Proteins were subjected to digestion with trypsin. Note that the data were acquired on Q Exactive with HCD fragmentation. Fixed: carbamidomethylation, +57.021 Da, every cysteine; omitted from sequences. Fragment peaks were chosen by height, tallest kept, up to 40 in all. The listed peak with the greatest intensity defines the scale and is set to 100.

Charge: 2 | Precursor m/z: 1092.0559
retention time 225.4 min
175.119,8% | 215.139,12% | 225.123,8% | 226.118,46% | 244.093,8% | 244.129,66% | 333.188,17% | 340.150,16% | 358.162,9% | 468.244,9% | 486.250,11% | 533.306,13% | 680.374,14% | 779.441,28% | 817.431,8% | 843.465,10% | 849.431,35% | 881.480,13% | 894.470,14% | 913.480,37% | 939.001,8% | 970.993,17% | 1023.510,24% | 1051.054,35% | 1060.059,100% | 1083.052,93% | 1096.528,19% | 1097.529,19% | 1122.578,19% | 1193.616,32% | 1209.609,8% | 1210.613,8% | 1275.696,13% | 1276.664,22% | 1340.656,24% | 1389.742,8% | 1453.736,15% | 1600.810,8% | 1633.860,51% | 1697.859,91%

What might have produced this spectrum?
EIDKPFLM[+15.9949]AVEDVFSITGR [very strong]

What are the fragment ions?
175.119 = y1 +R; 333.188 = y3 +TG; 533.306 = y5 +SI; 680.374 = y6 +F; 779.441 = y7 +V; 894.470 = y8 +D; 1023.510 = y9 +E; 1122.578 = y10 +V; 1193.616 = y11 +A; 1340.656 = y12 +M[+15.9949]; 1453.736 = y13 +L; 1600.810 = y14 +F; 1697.859 = y15 +P; 849.431 = y15^2; 913.480 = y16^2 +K; 970.993 = y17^2 +D; 358.162 = b3 +EID; 843.465 = b7; 1389.742 = y13-CH4SO; 1633.860 = y15-CH4SO; 817.431 = y15-CH4SO^2; 881.480 = y16-CH4SO^2; 939.001 = y17-CH4SO^2; 225.123 = b2-H2O; 340.150 = b3-H2O; 468.244 = b4-H2O; 215.139 = a2; 1060.059 = p-CH4SO^2; 1083.052 = p-H2O^2; 244.129 = internal DK

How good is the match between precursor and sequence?
Calc. m/z 1092.0563, error -0.3 ppm.